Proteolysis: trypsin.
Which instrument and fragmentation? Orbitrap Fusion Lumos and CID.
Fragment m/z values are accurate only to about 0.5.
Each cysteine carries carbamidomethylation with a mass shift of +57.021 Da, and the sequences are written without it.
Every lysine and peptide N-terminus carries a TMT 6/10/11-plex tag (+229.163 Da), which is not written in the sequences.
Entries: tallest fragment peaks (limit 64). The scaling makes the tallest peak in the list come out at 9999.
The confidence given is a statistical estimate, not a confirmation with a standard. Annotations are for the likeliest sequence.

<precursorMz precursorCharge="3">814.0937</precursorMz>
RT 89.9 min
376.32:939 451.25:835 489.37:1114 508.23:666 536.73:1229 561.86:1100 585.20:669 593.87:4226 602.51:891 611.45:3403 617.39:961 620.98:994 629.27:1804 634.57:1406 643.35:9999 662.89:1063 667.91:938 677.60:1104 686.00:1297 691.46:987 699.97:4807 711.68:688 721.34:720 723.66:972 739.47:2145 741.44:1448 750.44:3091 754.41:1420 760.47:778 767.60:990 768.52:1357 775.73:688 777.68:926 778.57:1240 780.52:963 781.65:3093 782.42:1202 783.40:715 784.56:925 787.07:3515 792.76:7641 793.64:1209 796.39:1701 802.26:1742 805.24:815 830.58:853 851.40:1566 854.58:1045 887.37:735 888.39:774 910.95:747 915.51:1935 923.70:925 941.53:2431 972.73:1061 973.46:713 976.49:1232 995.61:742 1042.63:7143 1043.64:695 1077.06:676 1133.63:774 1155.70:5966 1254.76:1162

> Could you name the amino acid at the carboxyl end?
That is arginine (R).

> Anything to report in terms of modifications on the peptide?
Yep: oxidation on M5.

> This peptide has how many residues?
19 residues long.

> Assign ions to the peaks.
611.45 y5 | 739.47 y6 | 854.58 y7 | 941.53 y8 | 1042.63 y9 | 1155.70 y10 | 1254.76 y11 | 617.39 b3 | 754.41 b4 | 451.25 b5^2 | 508.23 b6^2 | 536.73 b7^2 | 593.87 b8^2 | 643.35 b9^2 | 699.97 b10^2 | 750.44 b11^2 | 851.40 b13^2 | 915.51 b14^2 | 1077.06 b17^2 | 1133.63 b18^2 | 634.57 b9-H2O^2 | 741.44 b11-H2O^2 | 1043.64 y9 13C

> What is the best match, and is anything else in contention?
CNLHM[Oxidation]NGNVITSDQPILLR (confident)

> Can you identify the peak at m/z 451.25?
The m/z 451.25 peak is b5^2, meaning the first 5 residues (CNLHM), charge 2+.

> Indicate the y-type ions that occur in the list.
y5, y6, y7, y8, y9, y10 and y11.

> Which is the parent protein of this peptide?
Polymerase delta-interacting protein 3 (POLDIP3, Q9BY77), residues 346 to 364.